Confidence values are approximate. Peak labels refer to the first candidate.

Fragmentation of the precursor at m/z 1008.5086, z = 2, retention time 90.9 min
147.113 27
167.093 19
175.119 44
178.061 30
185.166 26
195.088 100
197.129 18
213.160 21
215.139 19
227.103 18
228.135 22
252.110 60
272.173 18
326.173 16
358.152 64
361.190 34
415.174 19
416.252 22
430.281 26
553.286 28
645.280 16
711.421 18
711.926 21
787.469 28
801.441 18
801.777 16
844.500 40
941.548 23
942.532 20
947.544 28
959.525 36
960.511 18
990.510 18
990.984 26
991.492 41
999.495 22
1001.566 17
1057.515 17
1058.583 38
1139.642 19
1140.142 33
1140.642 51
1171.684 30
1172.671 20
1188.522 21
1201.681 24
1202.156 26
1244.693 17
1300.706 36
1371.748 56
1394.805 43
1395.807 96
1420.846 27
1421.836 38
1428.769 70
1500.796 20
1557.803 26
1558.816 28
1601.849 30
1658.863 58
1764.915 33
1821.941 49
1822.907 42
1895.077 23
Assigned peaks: y1 +R (175.119) | y7 (844.500) | y8 +D (959.525) | y9 +V (1058.583) | y10 +L (1171.684) | y11 +E (1300.706) | y12 +A (1371.748) | y13 +G (1428.769) | y14 +E (1557.803) | y15 +T (1658.863) | y16 +Y (1821.941) | b2 +GH (195.088) | b3 +Y (358.152) | b10 (1057.515) | a2 (167.093) | precursor-H2O++ (999.495) | y14 M+1 (1558.816)
Top hit: GHYTEGAELVDSVLD(cam)VVR
How sure: 25%
Also possible: GHYTEGAELVD(cam)SVLDVVR (confidence 20%)

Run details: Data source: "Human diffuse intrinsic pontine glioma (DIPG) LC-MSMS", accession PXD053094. The analysed material came from Homo sapiens. The sample: material: anti-Flag immunoprecipitate from whole-cell lysate; extract: Flag affinity pull-down, SDS-PAGE gel bands. Protease: trypsin. Spectra were recorded on Q Exactive HF using HCD fragmentation.